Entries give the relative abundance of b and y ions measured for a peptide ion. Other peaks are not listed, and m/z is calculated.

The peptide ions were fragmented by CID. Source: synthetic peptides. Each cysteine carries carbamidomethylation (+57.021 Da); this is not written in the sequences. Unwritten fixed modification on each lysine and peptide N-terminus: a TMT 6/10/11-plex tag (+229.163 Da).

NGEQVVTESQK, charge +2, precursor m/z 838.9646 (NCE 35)
344.213 (11%) "b1"
376.276 (21%) "y1"
401.235 (9%) "b2"
504.334 (12%) "y2"
530.277 (41%) "b3"
574.330 (2%) "y8++"
591.366 (71%) "y3"
658.336 (66%) "b4"
667.362 (3%) "y10++"
720.409 (28%) "y4"
757.404 (73%) "b5"
821.457 (100%) "y5"
856.473 (49%) "b6"
920.525 (76%) "y6"
957.520 (18%) "b7"
1019.593 (34%) "y7"
1086.563 (38%) "b8"
1147.652 (32%) "y8"
1173.595 (10%) "b9"
1276.695 (6%) "y9"
1301.653 (11%) "b10"
1333.716 (19%) "y10"

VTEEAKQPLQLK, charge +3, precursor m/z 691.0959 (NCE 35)
329.239 (8%) "b1"
376.276 (16%) "y1"
430.286 (4%) "b2"
489.360 (17%) "y2"
558.837 (23%) "b6++"
559.329 (26%) "b3"
617.418 (18%) "y3"
622.866 (100%) "b7++"
656.939 (9%) "y7++"
671.393 (6%) "b8++"
727.935 (22%) "b9++"
730.502 (5%) "y4"
756.979 (16%) "y9++"
759.409 (5%) "b5"
791.964 (32%) "b10++"
821.501 (7%) "y10++"
827.555 (57%) "y5"
848.506 (14%) "b11++"
872.024 (52%) "y11++"
955.614 (5%) "y6"
1116.667 (3%) "b6"
1244.725 (5%) "b7"

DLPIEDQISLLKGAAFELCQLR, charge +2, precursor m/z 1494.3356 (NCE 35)
458.281 (3%) "b2"
555.334 (1%) "b3"
576.292 (1%) "y4"
668.418 (2%) "b4"
689.376 (3%) "y5"
761.424 (1%) "y11++"
797.461 (5%) "b5"
818.419 (2%) "y6"
874.508 (1%) "y13++"
912.488 (26%) "b6"
918.024 (2%) "y14++"
941.059 (2%) "b13++"
965.487 (3%) "y7"
974.566 (1%) "y15++"
1012.096 (3%) "b15++"
1036.524 (7%) "y8"
1038.595 (24%) "y16++"
1040.546 (10%) "b7"
1085.630 (2%) "b16++"
1096.109 (5%) "y17++"
1107.562 (5%) "y9"
1150.151 (2%) "b17++"
1153.630 (6%) "b8"
1160.630 (6%) "y18++"
1164.583 (17%) "y10"
1206.693 (3%) "b18++"
1217.172 (2%) "y19++"
1240.662 (4%) "b9"
1265.699 (24%) "y20++"
1322.241 (100%) "y21++"
1350.738 (3%) "b20++"
1353.746 (4%) "b10"
1407.280 (8%) "b21++"
1466.830 (12%) "b11"
1521.841 (14%) "y11"
1634.925 (6%) "y12"
1748.009 (4%) "y13"
1824.088 (10%) "b12"
1835.041 (19%) "y14"
1881.110 (2%) "b13"
1948.125 (6%) "y15"
1952.147 (5%) "b14"

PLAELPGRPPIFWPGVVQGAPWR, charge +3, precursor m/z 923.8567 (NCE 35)
440.307 (19%) "b2"
456.756 (7%) "y8++"
458.251 (7%) "y3"
485.267 (2%) "y9++"
511.344 (17%) "b3"
529.288 (5%) "y4"
532.327 (26%) "b8++"
533.793 (5%) "y10++"
580.853 (5%) "b9++"
586.310 (10%) "y5"
626.833 (2%) "y11++"
629.379 (7%) "b10++"
640.387 (57%) "b4"
685.922 (12%) "b11++"
700.367 (2%) "y12++"
714.368 (10%) "y6"
753.471 (48%) "b5"
756.909 (5%) "y13++"
759.456 (14%) "b12++"
805.436 (14%) "y14++"
813.437 (19%) "y7"
850.524 (10%) "b6"
852.495 (31%) "b13++"
853.962 (31%) "y15++"
901.022 (17%) "b14++"
907.545 (12%) "b7"
912.505 (10%) "y8"
929.532 (7%) "b15++"
932.012 (5%) "y16++"
960.523 (21%) "y17++"
969.526 (10%) "y9"
979.067 (19%) "b16++"
1009.050 (93%) "y18++"
1028.601 (14%) "b17++"
1063.646 (12%) "b8"
1065.592 (100%) "y19++"
1066.579 (57%) "y10"
1092.630 (14%) "b18++"
1121.141 (29%) "b19++"
1130.113 (50%) "y20++"
1156.659 (48%) "b20++"
1160.699 (5%) "b9"
1165.631 (60%) "y21++"
1205.186 (2%) "b21++"
1222.173 (24%) "y22++"
1252.659 (10%) "y11"
1298.225 (21%) "b22++"
1370.836 (5%) "b11"
1399.727 (7%) "y12"
1517.904 (5%) "b12"
1703.984 (7%) "b13"
1706.917 (31%) "y15"

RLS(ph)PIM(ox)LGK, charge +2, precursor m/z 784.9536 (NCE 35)
376.276 (16%) "y1"
386.271 (10%) "b1"
433.297 (9%) "y2"
499.355 (6%) "b2"
512.267 (1%) "b6++"
546.381 (14%) "y3"
568.809 (100%) "b7++"
597.319 (4%) "b8++"
666.354 (4%) "b3"
693.417 (9%) "y4"
763.406 (14%) "b4"
806.501 (1%) "y5"
876.491 (8%) "b5"
903.553 (77%) "y6"
1023.526 (7%) "b6"
1070.552 (5%) "y7"
1136.610 (3%) "b7"
1183.636 (7%) "y8"
1193.631 (6%) "b8"

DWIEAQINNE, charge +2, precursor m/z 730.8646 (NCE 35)
262.103 (11%) "y2"
345.197 (26%) "b1"
376.146 (30%) "y3"
489.230 (26%) "y4"
531.276 (11%) "b2"
617.289 (26%) "y5"
644.361 (81%) "b3"
688.326 (26%) "y6"
773.403 (59%) "b4"
817.369 (26%) "y7"
844.440 (48%) "b5"
930.453 (7%) "y8"
972.499 (100%) "b6"
1085.583 (89%) "b7"
1116.532 (19%) "y9"
1199.626 (26%) "b8"
1313.669 (4%) "b9"